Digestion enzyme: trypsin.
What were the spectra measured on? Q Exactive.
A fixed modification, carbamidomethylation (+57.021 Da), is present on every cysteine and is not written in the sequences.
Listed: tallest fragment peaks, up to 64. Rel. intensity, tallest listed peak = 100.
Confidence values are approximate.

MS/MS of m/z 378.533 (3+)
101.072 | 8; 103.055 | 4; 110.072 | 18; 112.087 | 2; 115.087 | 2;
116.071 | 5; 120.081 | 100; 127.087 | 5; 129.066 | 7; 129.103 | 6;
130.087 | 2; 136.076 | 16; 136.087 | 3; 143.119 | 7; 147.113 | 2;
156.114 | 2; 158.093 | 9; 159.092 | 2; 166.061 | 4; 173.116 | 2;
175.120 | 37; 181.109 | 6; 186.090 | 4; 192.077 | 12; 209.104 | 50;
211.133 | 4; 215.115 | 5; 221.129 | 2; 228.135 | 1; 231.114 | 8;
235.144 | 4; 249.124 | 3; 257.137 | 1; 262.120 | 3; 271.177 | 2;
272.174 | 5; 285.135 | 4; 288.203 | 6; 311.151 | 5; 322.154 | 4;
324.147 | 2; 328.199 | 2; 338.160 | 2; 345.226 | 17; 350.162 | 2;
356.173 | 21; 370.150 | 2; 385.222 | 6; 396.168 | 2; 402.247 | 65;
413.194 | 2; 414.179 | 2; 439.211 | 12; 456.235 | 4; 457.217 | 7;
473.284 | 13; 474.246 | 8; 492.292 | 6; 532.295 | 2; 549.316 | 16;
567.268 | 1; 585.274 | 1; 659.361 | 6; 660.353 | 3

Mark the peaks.
175.120,y1 +R
288.203,y2 +I
345.226,y3 +G
173.116,y3²⁺
402.247,y4 +G
549.316,y5 +F
209.104,b2 +AH
356.173,b3 +F
457.217,b4 +T
585.274,b5 +Q
158.093,y1-NH3
271.177,y2-NH3
328.199,y3-NH3
385.222,y4-NH3
532.295,y5-NH3
660.353,y6-NH3
338.160,b3-H2O
439.211,b4-H2O
567.268,b5-H2O
181.109,a2
221.129,int. FT-CO
228.135,int. GGI
231.114,int. FT-H2O
249.124,int. FT
262.120,int. FGG
285.135,int. HF
101.072,imm Q
110.072,imm H
112.087,imm R-NH3
120.081,imm F

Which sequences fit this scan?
{"AHFTQFGGIR": "secure, 99%"}

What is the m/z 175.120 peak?
m/z 175.120, ion y1, the last residue (R), charge 1+.

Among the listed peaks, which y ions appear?
y1, y2, y3, y4 and y5.